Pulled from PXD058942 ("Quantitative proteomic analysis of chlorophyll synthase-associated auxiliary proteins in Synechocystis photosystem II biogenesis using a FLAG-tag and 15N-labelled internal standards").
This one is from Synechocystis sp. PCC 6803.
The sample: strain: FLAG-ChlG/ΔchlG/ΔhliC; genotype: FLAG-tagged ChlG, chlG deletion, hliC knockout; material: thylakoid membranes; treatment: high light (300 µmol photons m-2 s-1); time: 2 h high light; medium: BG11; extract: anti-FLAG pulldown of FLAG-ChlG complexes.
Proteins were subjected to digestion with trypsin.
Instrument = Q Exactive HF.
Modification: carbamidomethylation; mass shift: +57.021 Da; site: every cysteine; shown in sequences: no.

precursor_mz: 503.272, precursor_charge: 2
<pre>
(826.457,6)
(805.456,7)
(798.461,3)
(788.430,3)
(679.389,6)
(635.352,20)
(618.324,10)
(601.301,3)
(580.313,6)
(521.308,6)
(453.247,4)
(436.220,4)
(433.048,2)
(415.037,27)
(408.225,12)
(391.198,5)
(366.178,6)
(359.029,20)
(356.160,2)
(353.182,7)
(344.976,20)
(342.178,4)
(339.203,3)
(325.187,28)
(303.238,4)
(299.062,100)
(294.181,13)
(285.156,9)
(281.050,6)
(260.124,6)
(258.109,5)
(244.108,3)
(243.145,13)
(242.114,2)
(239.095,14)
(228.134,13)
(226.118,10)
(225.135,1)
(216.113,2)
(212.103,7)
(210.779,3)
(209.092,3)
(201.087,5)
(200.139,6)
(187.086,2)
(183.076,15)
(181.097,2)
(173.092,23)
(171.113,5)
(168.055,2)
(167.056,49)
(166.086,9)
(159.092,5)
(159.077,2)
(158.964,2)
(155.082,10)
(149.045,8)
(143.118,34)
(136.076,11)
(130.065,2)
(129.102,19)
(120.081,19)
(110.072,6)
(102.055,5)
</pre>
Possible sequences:
- EAGINLNKF	0.99
Modified residues: none; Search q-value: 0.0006; Protein's organism: Synechocystis sp.; Order taken from the database: E1-A2
Interpreted peaks:
| m/z | ion |
|---|---|
| 102.055 | a1 |
| 120.081 | imm F |
| 166.086 | y1 |
| 173.092 | a2 |
| 183.076 | b2-H2O |
| 201.087 | b2 |
| 258.109 | b3 |
| 285.156 | GIN internal |
| 294.181 | y2 |
| 342.178 | NLN internal |
| 353.182 | b4-H2O |
| 391.198 | y3-NH3 |
| 408.225 | y3 |
| 521.308 | y4 |
| 580.313 | b6-H2O |
| 618.324 | y5-NH3 |
| 635.352 | y5 |
| 788.430 | y7-NH3 |
| 805.456 | y7 |